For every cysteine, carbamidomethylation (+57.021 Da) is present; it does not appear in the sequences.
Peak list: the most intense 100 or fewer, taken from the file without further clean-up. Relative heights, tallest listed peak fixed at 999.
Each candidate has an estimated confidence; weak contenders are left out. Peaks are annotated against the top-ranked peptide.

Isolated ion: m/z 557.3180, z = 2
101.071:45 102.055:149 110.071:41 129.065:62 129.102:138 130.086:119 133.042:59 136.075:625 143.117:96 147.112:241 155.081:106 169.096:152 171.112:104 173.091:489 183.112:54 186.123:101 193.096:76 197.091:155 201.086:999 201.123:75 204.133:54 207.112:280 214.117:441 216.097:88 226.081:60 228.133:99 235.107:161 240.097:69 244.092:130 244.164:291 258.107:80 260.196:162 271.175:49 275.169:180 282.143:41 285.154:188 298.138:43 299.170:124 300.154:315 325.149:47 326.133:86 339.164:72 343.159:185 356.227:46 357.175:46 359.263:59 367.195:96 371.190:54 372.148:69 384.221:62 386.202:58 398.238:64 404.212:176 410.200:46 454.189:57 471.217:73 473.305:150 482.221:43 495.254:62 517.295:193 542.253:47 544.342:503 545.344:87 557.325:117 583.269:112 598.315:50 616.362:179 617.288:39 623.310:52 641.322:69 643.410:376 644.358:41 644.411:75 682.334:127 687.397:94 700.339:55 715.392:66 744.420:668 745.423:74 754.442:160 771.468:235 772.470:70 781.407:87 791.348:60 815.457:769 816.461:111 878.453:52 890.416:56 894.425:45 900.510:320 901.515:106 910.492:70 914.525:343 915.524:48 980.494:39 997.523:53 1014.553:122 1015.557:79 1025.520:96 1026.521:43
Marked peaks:
y1: 147.11
y2: 260.20
y3: 359.26
y4: 473.31
y5: 544.34
y6: 643.41
y7: 771.47
y8: 900.51
y9: 1014.55
b2: 214.12
b3: 343.16
b4: 471.22
b6: 641.32
y1-H2O: 129.10
y1-NH3: 130.09
y7-NH3: 754.44
y9-NH3: 997.52
b2-NH3: 197.09
b3-H2O: 325.15
b3-NH3: 326.13
b4-NH3: 454.19
b6-H2O: 623.31
a2: 186.12
int. VAN: 285.15
int. QVA: 299.17
int. EQV-H2O: 339.16
int. EQV: 357.18
int. NEQ: 372.15
int. VANV: 384.22
int. ANVI: 398.24
immonium Q: 101.07
immonium E: 102.06
y5 iso1: 545.34
y6 iso1: 644.41
y7 iso1: 772.47
y8 iso1: 901.52
y9 iso1: 1015.56
Candidates, best first:
  VNEQVANVIK	very strong, 99%
Calculated mass: 1112.6190 Da | Precursor error: +2.2 ppm | Bonds covered: 9 of 9 | Source protein: ES1 protein homolog, mitochondrial-like (LOC116292009, A0A6P8HR42) | Residues whose order the peaks leave open: none

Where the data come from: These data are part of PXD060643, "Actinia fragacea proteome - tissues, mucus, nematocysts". Taxon: Actinia fragacea. Sample details: extract: SDT buffer protein extract, trypsin digest. Protein digestion was performed with trypsin. Which instrument? Q Exactive HF.